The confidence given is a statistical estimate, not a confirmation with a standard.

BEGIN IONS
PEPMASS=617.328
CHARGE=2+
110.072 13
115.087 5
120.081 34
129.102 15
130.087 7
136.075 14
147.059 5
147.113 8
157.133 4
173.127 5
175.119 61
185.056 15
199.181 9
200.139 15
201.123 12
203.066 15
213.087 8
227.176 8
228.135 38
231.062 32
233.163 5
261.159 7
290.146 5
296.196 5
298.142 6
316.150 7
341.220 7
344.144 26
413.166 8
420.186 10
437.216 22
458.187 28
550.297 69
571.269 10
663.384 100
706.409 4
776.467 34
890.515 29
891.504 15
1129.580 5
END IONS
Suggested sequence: DDLNIILFDR
Confidence: confident, 99%
Matched intensity: 79%; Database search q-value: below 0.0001; Source protein: NADH dehydrogenase-like protein YutJ (yutJ, O32117); Protein's organism: Bacillus subtilis; Precursor neutral mass: 1232.641 Da
Fragment matches: 120.081 (imm. F) | 175.119 (y1) | 199.181 (int II-CO) | 200.139 (int LN-CO) | 203.066 (a2) | 227.176 (int II) | 228.135 (int LN) | 231.062 (b2) | 233.163 (int LF-CO) | 261.159 (int LF) | 290.146 (y2) | 316.150 (a3) | 341.220 (int LNI) | 344.144 (b3) | 420.186 (y3-NH3) | 437.216 (y3) | 458.187 (b4) | 550.297 (y4) | 571.269 (b5) | 663.384 (y5) | 776.467 (y6) | 890.515 (y7)

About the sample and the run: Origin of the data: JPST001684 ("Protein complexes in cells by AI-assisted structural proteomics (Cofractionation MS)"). Biological source: Bacillus subtilis subsp. subtilis str. 168. Sample details: strain: 168. Proteins were digested with trypsin. Data acquired on Q Exactive.